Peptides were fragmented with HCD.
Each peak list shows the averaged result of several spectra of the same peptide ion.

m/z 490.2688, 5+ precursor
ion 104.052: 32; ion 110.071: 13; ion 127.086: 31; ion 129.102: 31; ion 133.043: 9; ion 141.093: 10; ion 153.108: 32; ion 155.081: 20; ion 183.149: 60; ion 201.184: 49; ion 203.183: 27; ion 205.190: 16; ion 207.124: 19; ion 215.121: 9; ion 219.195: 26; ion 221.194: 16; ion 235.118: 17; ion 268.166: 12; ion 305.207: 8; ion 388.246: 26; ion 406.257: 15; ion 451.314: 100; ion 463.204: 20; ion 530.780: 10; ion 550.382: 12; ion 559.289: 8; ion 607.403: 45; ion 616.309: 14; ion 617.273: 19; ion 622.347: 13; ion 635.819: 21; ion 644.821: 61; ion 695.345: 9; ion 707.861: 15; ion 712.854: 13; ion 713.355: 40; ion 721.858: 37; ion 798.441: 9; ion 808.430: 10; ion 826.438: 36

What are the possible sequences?
[+304.2054]-TFC[+57.0215]IPHGGGGPGMGPIGVK[+304.2054] - near certain

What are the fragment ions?
| m/z | ion |
|---|---|
| 104.052 | imm. M |
| 110.071 | imm. H |
| 127.086 | internal GP-CO |
| 133.043 | imm. C(cam) |
| 155.081 | internal GP |
| 207.124 | internal PH-CO |
| 235.118 | internal PH |
| 268.166 | internal GPI |
| 305.207 | tag ion |
| 406.257 | b1 |
| 451.314 | y1 |
| 463.204 | internal PHGGGG |
| 530.780 | b6²⁺ |
| 550.382 | y2 |
| 559.289 | b7²⁺ |
| 607.403 | y3 |
| 616.309 | b9²⁺ |
| 635.819 | b10-H2O²⁺ |
| 644.821 | b10²⁺ |
| 695.345 | b3-H2O |
| 712.854 | b12-H2O²⁺ |
| 713.355 | b3 |
| 721.858 | b12²⁺ |
| 798.441 | a4 |
| 808.430 | b4-H2O |
| 826.438 | b4 |

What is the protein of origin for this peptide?
Glycine dehydrogenase (decarboxylating) 1, mitochondrial (GLDP1, Q94B78), residues 775 to 793 (shared; other genes: 1).

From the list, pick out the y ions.
y1, y2 and y3.